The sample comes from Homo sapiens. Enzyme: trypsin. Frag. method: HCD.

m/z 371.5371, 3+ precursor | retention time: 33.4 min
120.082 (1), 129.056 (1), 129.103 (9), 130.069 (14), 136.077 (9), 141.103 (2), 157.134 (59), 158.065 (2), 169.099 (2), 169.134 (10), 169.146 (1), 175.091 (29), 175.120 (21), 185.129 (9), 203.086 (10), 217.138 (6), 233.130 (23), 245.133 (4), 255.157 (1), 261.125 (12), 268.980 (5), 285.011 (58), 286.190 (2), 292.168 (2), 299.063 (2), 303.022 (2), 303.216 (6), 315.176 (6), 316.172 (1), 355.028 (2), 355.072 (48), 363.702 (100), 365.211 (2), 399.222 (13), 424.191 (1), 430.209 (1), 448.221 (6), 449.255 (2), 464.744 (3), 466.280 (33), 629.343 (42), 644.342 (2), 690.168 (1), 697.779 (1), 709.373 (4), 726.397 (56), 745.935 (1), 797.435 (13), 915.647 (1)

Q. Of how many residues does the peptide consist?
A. The peptide is 9 residues long.

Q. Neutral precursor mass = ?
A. It is 1111.589 Da, since (m/z − 1.00728) × 3 gives that value.

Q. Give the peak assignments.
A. y1 175.120, y2 303.216, y3 466.280, y4 629.343, y4(2+) 315.176, y5 726.397, y5(2+) 363.702, y6 797.435, y6(2+) 399.222, y7(2+) 464.744, b2 185.129, b3 316.172, y2-NH3 286.190, y3-NH3 449.255, y5-NH3 709.373, a2 157.134, int AP-CO 141.103, int AP 169.099, int MA-CO 175.091, int MA 203.086, int LM-CO 217.138, int PY-CO 233.130, int LM 245.133, int PY 261.125, int YK 292.168, int PYY 424.191, imm Y 136.077

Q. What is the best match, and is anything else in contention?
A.
1. ALMAPYYKR | secure, 99%

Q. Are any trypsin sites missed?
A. Cleavage was missed after K8, for a total of 1.